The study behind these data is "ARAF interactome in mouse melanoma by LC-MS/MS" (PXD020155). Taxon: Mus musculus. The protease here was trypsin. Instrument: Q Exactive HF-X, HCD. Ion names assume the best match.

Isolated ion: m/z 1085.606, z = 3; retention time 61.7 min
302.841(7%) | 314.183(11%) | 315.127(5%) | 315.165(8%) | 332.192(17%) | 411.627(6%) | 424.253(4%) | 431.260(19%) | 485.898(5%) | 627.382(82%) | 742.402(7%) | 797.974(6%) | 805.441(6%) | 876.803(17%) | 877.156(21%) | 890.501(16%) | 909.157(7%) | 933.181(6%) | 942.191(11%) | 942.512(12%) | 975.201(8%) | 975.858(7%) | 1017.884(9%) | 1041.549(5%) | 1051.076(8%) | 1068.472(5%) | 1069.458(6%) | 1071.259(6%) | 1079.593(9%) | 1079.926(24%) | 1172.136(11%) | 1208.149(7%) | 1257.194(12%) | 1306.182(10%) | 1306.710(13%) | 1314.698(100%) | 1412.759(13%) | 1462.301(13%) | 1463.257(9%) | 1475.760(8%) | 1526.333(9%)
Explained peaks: 332.192 y3, 431.260 y4, 627.382 y6, 742.402 y7, 1041.549 y10, 1475.760 y14, 797.974 b14(2+), 890.501 b16(2+), 1051.076 b19(2+), 1172.136 b21(2+), 1257.194 b23(2+), 1314.698 b24(2+), 1412.759 b26(2+), 1462.301 b27(2+), 1526.333 b28(2+), 315.165 y3-NH3, 1306.182 b24-NH3(2+), 1079.593 precursor-H2O(3+), 1079.926 precursor-NH3(3+), 424.253 internal-PVVQ
Proposed sequence: INRVTNRNITLSLVANPSHLEAVDPVVQGK [good, 90%]
Modifications: none; Bonds covered: 10 of 29; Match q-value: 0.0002; Protein: 2-oxoglutarate dehydrogenase-like, mitochondrial (Ogdhl, E9Q7L0); Protein positions: 364-393; Species: Mus musculus; Measured neutral mass: 3253.796 Da; Stretches of unproven order: I1-V14, A15-N16, P17-H19, A22-V23, P25-V26, G29-K30